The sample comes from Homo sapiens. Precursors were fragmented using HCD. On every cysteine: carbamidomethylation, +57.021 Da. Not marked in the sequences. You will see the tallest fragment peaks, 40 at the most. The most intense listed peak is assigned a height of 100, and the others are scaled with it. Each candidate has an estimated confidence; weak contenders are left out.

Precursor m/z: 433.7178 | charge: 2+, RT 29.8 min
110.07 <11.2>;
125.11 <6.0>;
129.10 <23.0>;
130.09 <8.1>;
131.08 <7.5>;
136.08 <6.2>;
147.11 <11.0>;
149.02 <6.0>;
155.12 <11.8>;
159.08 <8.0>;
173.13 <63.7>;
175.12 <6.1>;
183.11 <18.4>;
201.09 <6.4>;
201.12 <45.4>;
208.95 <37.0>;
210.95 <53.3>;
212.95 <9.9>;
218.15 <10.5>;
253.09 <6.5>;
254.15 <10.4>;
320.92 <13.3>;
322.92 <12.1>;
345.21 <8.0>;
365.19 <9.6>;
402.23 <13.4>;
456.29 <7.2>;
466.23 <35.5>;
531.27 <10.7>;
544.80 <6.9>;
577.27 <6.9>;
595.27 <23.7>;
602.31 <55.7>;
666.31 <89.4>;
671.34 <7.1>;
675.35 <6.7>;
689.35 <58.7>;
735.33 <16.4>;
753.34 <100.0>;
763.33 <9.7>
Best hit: LSAETM[Oxidation]AK (firm)
PTMs: oxidation on M6
Share of listed intensity explained: 74%
Species: Homo sapiens
Order taken from the database: none
Interpreted peaks:
110.07 <11.2> = unknown;
125.11 <6.0> = unknown;
129.10 <23.0> = y1-H2O;
130.09 <8.1> = y1-NH3;
131.08 <7.5> = int(SA-CO);
136.08 <6.2> = unknown;
147.11 <11.0> = y1;
149.02 <6.0> = unknown;
155.12 <11.8> = unknown;
159.08 <8.0> = int(SA);
173.13 <63.7> = a2;
175.12 <6.1> = unknown;
183.11 <18.4> = b2-H2O;
201.09 <6.4> = int(AE);
201.12 <45.4> = b2;
208.95 <37.0> = unknown;
210.95 <53.3> = unknown;
212.95 <9.9> = unknown;
218.15 <10.5> = y2;
253.09 <6.5> = unknown;
254.15 <10.4> = b3-H2O;
320.92 <13.3> = unknown;
322.92 <12.1> = unknown;
345.21 <8.0> = unknown;
365.19 <9.6> = y3;
402.23 <13.4> = y4-CH4SO;
456.29 <7.2> = unknown;
466.23 <35.5> = y4;
531.27 <10.7> = y5-CH4SO;
544.80 <6.9> = unknown;
577.27 <6.9> = y5-H2O;
595.27 <23.7> = y5;
602.31 <55.7> = y6-CH4SO;
666.31 <89.4> = y6;
671.34 <7.1> = unknown;
675.35 <6.7> = unknown;
689.35 <58.7> = y7-CH4SO;
735.33 <16.4> = y7-H2O;
753.34 <100.0> = y7;
763.33 <9.7> = unknown